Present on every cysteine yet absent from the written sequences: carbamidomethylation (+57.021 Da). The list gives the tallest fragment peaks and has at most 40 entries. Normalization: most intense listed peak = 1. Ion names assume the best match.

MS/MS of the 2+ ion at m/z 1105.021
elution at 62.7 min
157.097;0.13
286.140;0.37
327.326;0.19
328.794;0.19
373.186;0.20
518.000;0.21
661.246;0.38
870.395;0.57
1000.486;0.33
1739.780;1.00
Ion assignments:
157.10 → b2
286.14 → b3
373.19 → int APGF
870.40 → y14²⁺
1739.78 → y14
Best candidate: VGEIAPGFAYSEYEKEYEK 0.60
Neutral mass: 2208.027 Da

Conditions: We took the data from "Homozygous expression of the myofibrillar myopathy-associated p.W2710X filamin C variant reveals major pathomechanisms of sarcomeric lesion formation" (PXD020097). Sample organism: Mus musculus. Sample conditions: material: soleus muscle fiber sarcoplasm, laser-microdissected; extract: tryptic digest. Digestion of the proteins employed trypsin. Tandem mass spectra were obtained on Q Exactive.